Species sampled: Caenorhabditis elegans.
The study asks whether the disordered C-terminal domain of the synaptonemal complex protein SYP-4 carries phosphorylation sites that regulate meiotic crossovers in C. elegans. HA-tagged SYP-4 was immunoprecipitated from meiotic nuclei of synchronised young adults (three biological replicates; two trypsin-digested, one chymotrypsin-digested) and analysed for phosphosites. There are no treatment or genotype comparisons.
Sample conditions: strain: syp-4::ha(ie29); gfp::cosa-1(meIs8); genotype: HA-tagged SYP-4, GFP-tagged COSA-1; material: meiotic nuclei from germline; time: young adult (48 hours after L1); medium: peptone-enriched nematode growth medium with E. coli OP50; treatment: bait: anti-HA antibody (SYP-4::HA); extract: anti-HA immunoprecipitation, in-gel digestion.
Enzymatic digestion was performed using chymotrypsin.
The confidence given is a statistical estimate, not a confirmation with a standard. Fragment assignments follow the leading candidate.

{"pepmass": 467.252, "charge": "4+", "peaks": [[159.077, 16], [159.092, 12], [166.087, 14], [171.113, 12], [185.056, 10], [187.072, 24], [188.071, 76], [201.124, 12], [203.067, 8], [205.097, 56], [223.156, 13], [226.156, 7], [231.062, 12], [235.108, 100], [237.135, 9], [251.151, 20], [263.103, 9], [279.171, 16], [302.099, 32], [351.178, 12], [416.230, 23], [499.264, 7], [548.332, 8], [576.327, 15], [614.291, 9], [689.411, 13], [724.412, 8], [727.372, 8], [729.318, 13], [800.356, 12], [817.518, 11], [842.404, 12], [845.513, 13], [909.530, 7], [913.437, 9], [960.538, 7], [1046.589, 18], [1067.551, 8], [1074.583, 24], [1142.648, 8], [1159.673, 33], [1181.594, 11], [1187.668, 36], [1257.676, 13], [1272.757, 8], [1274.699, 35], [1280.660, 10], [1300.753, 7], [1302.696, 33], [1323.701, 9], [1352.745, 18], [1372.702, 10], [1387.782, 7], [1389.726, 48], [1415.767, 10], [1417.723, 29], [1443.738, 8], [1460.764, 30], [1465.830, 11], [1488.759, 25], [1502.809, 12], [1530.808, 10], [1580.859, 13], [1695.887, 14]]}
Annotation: y1 (166.087), y2 (279.171), y3 (416.230), y11 (1352.745), y12 (1465.830), y13 (1580.859), y14 (1695.887), b2 (171.113), y12-18(2+) (724.412)
Peptide matches:
#1 VADDLNDRLPKNVHLF - 90%
Formula: C83H132N24O25
Monoisotopic mass: 1864.9795 Da
Intensity explained: 11%
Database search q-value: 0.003
Order not shown by the fragments: V1-A2, N6-V13